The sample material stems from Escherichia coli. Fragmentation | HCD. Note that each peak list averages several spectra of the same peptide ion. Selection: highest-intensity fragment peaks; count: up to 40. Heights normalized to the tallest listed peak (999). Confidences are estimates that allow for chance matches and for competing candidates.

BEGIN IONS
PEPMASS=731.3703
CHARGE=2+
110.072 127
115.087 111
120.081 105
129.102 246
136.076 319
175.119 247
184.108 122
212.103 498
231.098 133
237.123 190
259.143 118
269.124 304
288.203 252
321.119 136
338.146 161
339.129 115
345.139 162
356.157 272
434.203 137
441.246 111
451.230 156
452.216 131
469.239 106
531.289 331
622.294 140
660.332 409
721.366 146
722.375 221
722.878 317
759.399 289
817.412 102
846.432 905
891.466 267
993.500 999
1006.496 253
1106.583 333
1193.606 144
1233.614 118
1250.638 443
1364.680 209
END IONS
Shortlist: {"PNGSLFSVEGGEIR": "confident"}
PTMs: none | Chemical formula: C63H100N18O22 | Intensity explained: 68% | Backbone bonds with an ion: 11 of 13
Ion assignments: 993.50: y9, 846.43: y8, 212.10: b2, 1250.64: y12, 660.33: y6, 1106.58: y10, 531.29: y5, 269.12: b3, 759.40: y7, 356.16: b4, 288.20: y2, 175.12: y1, 1364.68: y13, 338.15: b4-H2O, 451.23: b5-H2O, 1193.61: y11, 452.22: b5-NH3, 184.11: a2, 1233.61: y12-NH3, 339.13: b4-NH3, 441.25: a5, 469.24: b5, 120.08: imm F